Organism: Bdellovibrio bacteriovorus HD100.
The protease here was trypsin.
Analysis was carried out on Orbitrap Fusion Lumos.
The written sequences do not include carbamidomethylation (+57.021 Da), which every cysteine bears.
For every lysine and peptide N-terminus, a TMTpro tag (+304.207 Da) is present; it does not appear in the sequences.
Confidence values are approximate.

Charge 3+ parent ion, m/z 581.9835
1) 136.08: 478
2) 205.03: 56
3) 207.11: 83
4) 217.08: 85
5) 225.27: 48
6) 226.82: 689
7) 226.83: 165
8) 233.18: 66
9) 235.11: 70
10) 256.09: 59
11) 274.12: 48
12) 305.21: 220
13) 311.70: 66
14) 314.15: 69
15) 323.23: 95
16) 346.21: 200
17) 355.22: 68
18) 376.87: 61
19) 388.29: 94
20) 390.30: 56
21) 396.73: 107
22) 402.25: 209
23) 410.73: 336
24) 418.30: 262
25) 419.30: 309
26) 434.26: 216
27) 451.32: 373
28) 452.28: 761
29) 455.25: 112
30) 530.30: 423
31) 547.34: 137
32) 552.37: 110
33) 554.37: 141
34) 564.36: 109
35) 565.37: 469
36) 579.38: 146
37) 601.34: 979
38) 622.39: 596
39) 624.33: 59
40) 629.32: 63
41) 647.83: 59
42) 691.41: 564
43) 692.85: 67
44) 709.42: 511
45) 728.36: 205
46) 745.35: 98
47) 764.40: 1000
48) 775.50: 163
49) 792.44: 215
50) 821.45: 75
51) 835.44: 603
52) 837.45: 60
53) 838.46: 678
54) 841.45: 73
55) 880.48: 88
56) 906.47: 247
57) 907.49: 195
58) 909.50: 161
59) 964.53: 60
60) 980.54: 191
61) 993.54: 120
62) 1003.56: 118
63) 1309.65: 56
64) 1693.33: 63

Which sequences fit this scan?
FIGSEAAYAQNIR (99%)

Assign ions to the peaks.
402.25 → y3
530.30 → y4
601.34 → y5
764.40 → y6
835.44 → y7
906.47 → y8
452.28 → b1
565.37 → b2
622.39 → b3
709.42 → b4
838.46 → b5
909.50 → b6
980.54 → b7
691.41 → b4-H2O
207.11 → internal-AY-CO
217.08 → internal-SE
235.11 → internal-AY
314.15 → internal-AQN
136.08 → imm(Y)
305.21 → whole tag

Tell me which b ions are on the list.
b1, b2, b3, b4, b5, b6 and b7.

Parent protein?
Serine protease, subtilase family (Bd1444, Q6MN19), residues 169 to 181.